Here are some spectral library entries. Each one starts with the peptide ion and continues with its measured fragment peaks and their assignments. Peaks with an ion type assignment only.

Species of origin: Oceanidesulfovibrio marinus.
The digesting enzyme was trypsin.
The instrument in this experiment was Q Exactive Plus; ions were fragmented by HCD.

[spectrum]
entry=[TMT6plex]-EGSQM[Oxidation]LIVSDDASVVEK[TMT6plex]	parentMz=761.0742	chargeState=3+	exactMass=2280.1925
* 604.39 (999) "y3"
* 376.28 (699) "y1"
* 505.32 (642) "y2"
* 891.44 (420) "b6"
* 230.17 (388) "tag ion"
* 1004.53 (378) "b7"
* 778.36 (338) "b5"
* 790.49 (280) "y5"
* 703.45 (230) "y4"
* 1103.60 (205) "b8"
* 631.32 (124) "b4"
* 318.09 (122) "int(SDD)"
* 1178.61 (117) "y9"
* 417.16 (109) "int(VSDD)"
* 976.55 (84) "y7"
* 861.52 (78) "y6"
* 104.05 (78) "immonium M"
* 1277.68 (72) "y10"
* 389.13 (70) "int(SDDA)"
* 487.31 (66) "y2-H2O"
* 940.53 (61) "b7-CH4SO"
* 827.44 (61) "b6-CH4SO"
Confidence: secure

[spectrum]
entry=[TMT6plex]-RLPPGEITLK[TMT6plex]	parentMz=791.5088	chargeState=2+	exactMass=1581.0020
* 783.00 (999) "p-NH3++"
* 230.17 (920) "tag ion"
* 376.27 (801) "y1"
* 386.27 (560) "b1"
* 1083.66 (352) "y8"
* 499.35 (335) "b2"
* 300.15 (207) "int(GEI)"
* 1196.74 (175) "y9"
* 471.36 (158) "a2"
* 703.49 (146) "y4"
* 879.52 (135) "b6"
* 590.41 (131) "y3"
* 489.36 (130) "y2"
* 782.50 (114) "p-H2O++"
* 1206.74 (100) "b9"
* 482.33 (92) "b2-NH3"
Confidence: secure

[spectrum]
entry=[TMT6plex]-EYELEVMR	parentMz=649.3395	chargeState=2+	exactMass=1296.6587
* 175.12 (999) "y1"
* 893.44 (701) "b5"
* 230.17 (433) "tag ion"
* 405.23 (356) "y3"
* 992.51 (346) "b6"
* 359.21 (329) "b1"
* 651.32 (329) "b3"
* 289.13 (312) "y2-NH3"
* 939.46 (246) "y7"
* 764.40 (224) "b4"
* 647.36 (197) "y5"
* 158.09 (166) "y1-NH3"
* 104.05 (159) "immonium M"
* 331.22 (125) "a1"
* 102.06 (107) "immonium E"
* 522.28 (99) "b2"
* 640.33 (95) "p-H2O++"
* 388.20 (75) "y3-NH3"
* 776.40 (75) "y6"
* 112.09 (72) "immonium R-NH3"
* 306.16 (67) "y2"
* 865.45 (59) "a5"
* 231.12 (39) "int(VM)"
* 534.27 (37) "y4"
* 494.28 (36) "a2"
* 136.08 (33) "immonium Y"
* 203.12 (32) "int(VM-CO)"
Confidence: secure